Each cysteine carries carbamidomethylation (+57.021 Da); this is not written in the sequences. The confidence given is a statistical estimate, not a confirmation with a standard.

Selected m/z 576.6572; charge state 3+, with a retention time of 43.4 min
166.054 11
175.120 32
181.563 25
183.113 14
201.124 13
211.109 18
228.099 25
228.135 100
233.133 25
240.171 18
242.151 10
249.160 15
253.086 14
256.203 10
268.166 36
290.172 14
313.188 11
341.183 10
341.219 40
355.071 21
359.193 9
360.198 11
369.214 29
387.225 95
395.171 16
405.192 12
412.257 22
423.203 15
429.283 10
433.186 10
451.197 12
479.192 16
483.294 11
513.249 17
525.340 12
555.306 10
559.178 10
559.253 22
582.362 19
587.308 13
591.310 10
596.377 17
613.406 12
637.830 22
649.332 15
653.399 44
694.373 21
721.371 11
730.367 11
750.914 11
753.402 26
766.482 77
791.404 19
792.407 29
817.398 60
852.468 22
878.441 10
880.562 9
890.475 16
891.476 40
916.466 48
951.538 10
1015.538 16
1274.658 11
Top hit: GK(ac)ILTGTVVSTK(ac)M(ox)HR
Match probability: 90%
Modifications: acetylation on K2, acetylation on K12 and oxidation on M13; Formula: C74H130N22O23S; Monoisotopic mass: 1726.9400 Da; Precursor error: +5.7 ppm; Matched intensity: 42%; Cleavages seen: 9 of 14; Species: Saccharomyces cerevisiae; Measured neutral mass: 1726.950 Da
Peak identities: 175.12: y1; 730.37: y5; 817.40: y6; 916.47: y7; 1015.54: y8; 587.31: y10²⁺; 1274.66: y11; 637.83: y11²⁺; 694.37: y12²⁺; 750.91: y13²⁺; 228.14: b2; 341.22: b3; 753.40: y6-CH4SO; 852.47: y7-CH4SO; 951.54: y8-CH4SO; 555.31: y10-CH4SO²⁺; 211.11: b2-NH3; 341.18: internal STK(ac)-H2O; 359.19: internal STK(ac); 387.23: internal TVVS

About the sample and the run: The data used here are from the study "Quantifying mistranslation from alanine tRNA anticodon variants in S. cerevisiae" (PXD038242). The sample derives from Saccharomyces cerevisiae. Sample details: material: cells; medium: medium lacking leucine and uracil. The protease here was trypsin. The peptide ions were fragmented by HCD; the mass spectrometer was Orbitrap Eclipse.